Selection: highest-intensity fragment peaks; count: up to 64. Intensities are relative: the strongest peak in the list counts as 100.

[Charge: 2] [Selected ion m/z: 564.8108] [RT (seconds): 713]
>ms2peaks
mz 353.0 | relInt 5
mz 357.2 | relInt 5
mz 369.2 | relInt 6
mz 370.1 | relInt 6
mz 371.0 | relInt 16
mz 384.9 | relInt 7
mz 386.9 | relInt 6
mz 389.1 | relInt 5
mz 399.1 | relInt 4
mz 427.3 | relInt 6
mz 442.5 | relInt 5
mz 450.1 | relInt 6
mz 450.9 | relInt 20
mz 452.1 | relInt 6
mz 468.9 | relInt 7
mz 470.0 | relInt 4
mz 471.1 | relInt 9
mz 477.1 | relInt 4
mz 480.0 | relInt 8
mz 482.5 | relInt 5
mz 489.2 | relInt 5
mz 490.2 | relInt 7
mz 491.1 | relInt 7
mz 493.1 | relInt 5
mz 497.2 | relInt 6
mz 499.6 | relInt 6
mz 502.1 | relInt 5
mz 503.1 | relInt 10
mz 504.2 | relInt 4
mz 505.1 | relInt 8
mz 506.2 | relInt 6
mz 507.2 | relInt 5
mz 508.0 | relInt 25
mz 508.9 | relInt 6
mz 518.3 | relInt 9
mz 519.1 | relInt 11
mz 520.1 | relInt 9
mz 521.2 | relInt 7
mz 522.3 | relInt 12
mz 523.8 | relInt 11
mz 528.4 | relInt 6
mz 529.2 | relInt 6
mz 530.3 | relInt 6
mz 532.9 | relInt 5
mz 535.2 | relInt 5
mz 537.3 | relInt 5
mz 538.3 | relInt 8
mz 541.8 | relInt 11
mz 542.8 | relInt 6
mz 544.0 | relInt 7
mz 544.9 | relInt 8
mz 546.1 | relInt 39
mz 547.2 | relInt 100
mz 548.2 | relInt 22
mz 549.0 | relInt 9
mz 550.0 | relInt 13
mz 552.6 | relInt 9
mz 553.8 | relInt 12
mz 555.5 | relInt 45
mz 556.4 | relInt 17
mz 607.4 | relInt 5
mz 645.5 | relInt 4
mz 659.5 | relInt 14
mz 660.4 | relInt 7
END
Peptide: GIDAIHSIFR - fairly confident
Modified residues: none | Precursor error: -1.5 ppm | Bonds covered: 4 of 9 | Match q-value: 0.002 | From protein: Bridge-like lipid transfer protein family member 3B (Bltp3b, A2RSJ4) | Organism: Mus musculus | Measured neutral mass: 1127.607 Da | Residues whose order the peaks leave open: G1-I2, D3-A4, S7-R10
What each peak is:
555.5	precursor-H2O++
659.5	y5
522.3	y4
480.0	y8++
660.4	y5 isotope
357.2	b4
607.4	b6

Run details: The specimen is from Mus musculus. Recorded for this sample: strain: Neuro2a; material: cells; treatment: biotin; extract: streptavidin pull-down, SDS-PAGE gel slice, in-gel trypsin digest; method: nanoLC C18, LTQ-Orbitrap Velos Pro, data-dependent CID. Digested with trypsin. MS2 resolution: low (0.5 m/z tolerance).